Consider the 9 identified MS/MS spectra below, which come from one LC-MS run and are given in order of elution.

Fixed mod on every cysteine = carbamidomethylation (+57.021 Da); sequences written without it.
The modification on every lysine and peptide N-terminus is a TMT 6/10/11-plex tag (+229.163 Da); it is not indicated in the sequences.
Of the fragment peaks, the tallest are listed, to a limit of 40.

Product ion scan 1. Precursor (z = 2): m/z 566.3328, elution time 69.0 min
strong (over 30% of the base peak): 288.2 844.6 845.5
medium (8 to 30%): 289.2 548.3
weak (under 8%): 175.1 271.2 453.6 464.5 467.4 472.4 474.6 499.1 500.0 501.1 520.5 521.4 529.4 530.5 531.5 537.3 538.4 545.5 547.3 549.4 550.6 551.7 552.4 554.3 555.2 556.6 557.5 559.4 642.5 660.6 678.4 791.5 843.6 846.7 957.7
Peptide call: LEGISDIR (confidence 0.95)
Explained intensity: 65%
Fragment matches: {"175.1": "y1", "271.2": "y2-NH3", "288.2": "y2", "529.4": "b3", "844.6": "b6", "845.5": "b6 isotope", "957.7": "b7"}

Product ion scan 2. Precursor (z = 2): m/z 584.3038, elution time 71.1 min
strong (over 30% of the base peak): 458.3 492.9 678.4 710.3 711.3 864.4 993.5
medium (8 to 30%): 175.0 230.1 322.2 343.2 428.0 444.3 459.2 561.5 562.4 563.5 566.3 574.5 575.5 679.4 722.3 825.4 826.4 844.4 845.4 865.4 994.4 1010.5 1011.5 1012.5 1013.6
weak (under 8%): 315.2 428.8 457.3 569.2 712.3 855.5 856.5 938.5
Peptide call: LDGYWER (confidence 0.99)
Explained intensity: 61%
Fragment matches: {"175.0": "y1", "315.2": "a1", "343.2": "b1", "458.3": "b2", "459.2": "b2 isotope", "575.5": "prec-H2O++", "678.4": "b4", "679.4": "b4 isotope", "710.3": "y5", "711.3": "y5 isotope", "825.4": "y6", "826.4": "y6 isotope", "864.4": "b5", "865.4": "b5 isotope", "993.5": "b6", "994.4": "b6 isotope"}

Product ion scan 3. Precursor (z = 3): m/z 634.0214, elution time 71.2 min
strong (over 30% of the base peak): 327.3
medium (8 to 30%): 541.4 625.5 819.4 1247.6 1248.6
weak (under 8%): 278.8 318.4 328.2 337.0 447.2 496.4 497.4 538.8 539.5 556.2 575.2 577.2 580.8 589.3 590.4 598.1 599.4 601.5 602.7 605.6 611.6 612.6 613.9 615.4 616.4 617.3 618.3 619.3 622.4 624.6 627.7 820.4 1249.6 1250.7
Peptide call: IVYVDLEADPPQRR (confidence 0.90)
Explained intensity: 60%
Fragment matches: {"278.8": "y4++", "327.3": "y5++", "541.4": "y9++", "556.2": "y4", "615.4": "b9-H2O++", "819.4": "b5", "820.4": "b5 isotope", "1247.6": "b9", "1248.6": "b9 isotope"}

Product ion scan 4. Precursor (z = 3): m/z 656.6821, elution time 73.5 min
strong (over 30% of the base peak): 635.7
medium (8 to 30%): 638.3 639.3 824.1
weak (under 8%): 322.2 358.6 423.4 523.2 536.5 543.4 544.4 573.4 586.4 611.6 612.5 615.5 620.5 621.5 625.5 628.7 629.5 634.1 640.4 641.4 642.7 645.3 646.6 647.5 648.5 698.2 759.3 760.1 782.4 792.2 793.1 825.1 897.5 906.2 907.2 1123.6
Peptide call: KEEPEWM(+15.99)LEFR (confidence 0.90)
Explained intensity: 14%
Fragment matches: {"322.2": "y2", "423.4": "b3++", "536.5": "b5++", "620.5": "b6-H2O++", "629.5": "b6++", "824.1": "b9++"}

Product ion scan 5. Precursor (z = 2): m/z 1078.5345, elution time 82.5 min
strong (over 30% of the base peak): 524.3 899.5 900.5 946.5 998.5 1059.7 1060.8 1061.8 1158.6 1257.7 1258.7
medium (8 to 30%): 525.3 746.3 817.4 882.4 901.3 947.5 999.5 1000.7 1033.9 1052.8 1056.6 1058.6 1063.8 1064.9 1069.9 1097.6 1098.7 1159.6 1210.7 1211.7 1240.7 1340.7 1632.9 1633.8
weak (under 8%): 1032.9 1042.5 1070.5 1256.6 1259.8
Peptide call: SNSNNAEIVVPYDMFAR (confidence 0.90)
Explained intensity: 81%
Fragment matches: {"524.3": "y4", "525.3": "y4 isotope", "746.3": "b5", "817.4": "b6", "882.4": "y7-NH3", "899.5": "y7", "900.5": "y7 isotope", "946.5": "b7", "947.5": "b7 isotope", "998.5": "y8", "999.5": "y8 isotope", "1042.5": "b8-NH3", "1059.7": "b8", "1060.8": "b8 isotope", "1097.6": "y9", "1098.7": "y9 isotope", "1158.6": "b9", "1159.6": "b9 isotope", "1210.7": "y10", "1211.7": "y10 isotope", "1240.7": "b10-NH3", "1257.7": "b10", "1258.7": "b10 isotope", "1632.9": "b13", "1633.8": "b13 isotope"}

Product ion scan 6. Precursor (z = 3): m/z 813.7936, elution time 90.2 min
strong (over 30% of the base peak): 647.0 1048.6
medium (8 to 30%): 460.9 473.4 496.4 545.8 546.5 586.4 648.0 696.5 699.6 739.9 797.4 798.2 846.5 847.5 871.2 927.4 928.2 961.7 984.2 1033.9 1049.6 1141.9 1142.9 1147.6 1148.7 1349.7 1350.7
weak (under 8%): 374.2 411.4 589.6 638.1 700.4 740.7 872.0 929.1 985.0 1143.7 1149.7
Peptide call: DKFAAVSDVSDFLLVAQR (confidence 0.99)
Explained intensity: 74%
Fragment matches: {"374.2": "y3", "460.9": "b4++", "473.4": "y4", "496.4": "b5++", "545.8": "b6++", "586.4": "y5", "589.6": "b7++", "647.0": "b8++", "696.5": "b9++", "699.6": "y6", "739.9": "b10++", "797.4": "b11++", "846.5": "y7", "847.5": "y7 isotope", "871.2": "b12++", "927.4": "b13++", "984.2": "b14++", "1033.9": "b15++", "1048.6": "y9", "1049.6": "y9 isotope", "1147.6": "y10", "1148.7": "y10 isotope", "1349.7": "y12", "1350.7": "y12 isotope"}

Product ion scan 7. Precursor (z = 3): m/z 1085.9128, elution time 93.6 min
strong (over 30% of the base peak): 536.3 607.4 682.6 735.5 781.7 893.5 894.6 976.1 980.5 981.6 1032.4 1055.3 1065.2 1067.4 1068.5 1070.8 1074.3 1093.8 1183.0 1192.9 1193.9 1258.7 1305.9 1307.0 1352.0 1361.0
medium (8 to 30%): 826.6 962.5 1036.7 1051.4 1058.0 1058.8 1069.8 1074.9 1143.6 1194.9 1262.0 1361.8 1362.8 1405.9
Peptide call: ILLLGSGPIVIGQACEFDYSGTQACK (confidence 0.99)
Explained intensity: 65%
Fragment matches: {"536.3": "y2", "607.4": "y3", "682.6": "b4", "735.5": "y4", "781.7": "b14++", "826.6": "b6", "893.5": "y6", "894.6": "y6 isotope", "962.5": "y7-H2O", "976.1": "y15++", "980.5": "y7", "981.6": "y7 isotope", "1032.4": "y16++", "1093.8": "b9", "1143.6": "y8", "1192.9": "b10", "1193.9": "b10 isotope", "1258.7": "y9", "1305.9": "b11", "1307.0": "b11 isotope", "1352.0": "b24-H2O++", "1361.0": "b24++", "1405.9": "y10"}

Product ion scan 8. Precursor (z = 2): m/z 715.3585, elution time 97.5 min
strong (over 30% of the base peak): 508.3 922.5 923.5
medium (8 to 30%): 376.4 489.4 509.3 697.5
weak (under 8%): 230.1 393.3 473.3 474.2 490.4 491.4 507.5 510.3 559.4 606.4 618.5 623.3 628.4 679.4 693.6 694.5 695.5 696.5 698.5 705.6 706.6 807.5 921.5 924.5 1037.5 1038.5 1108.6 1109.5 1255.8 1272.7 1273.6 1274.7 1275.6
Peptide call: YDWIDWFR (confidence 0.99)
Explained intensity: 66%
Fragment matches: {"393.3": "b1", "508.3": "y3 or b2", "606.4": "y4-NH3", "623.3": "y4", "694.5": "b3", "695.5": "b3 isotope", "706.6": "prec-H2O++", "807.5": "b4", "922.5": "y6", "923.5": "y6 isotope", "1037.5": "y7", "1038.5": "y7 isotope", "1108.6": "b6", "1109.5": "b6 isotope", "1255.8": "b7"}

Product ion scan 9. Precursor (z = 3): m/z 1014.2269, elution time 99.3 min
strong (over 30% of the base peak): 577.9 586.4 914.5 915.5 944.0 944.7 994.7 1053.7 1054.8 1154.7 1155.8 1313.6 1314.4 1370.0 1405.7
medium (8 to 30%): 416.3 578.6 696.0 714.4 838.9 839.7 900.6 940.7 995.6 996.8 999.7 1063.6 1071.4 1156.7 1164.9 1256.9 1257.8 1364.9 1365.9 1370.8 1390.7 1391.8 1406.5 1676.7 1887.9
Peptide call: VVITGLGAITPIGNDPTEYWQGLLAGR (confidence 0.90)
Explained intensity: 69%
Fragment matches: {"416.3": "y4", "577.9": "b10++", "586.4": "y6", "696.0": "y12++", "714.4": "y7", "838.9": "y15++", "900.6": "y8", "940.7": "b8", "944.0": "y17++", "994.7": "y18++", "1053.7": "b9", "1054.8": "b9 isotope", "1063.6": "y9", "1071.4": "b19++", "1154.7": "b10", "1155.8": "b10 isotope", "1256.9": "b22++", "1313.6": "b23++", "1364.9": "b12", "1365.9": "b12 isotope", "1370.0": "b24++", "1390.7": "y12", "1391.8": "y12 isotope", "1405.7": "b25++", "1676.7": "y15"}

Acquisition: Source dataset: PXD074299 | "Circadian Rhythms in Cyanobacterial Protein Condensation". The sample was sourced from Synechococcus elongatus PCC 7942 = FACHB-805. The sample: strain: PCC 7942; time: dawn; extract: insoluble pellet fraction. The protein sample was treated with trypsin for digestion. Which instrument and fragmentation? Orbitrap Fusion Lumos and CID. Fragment m/z values are accurate only to about 0.5.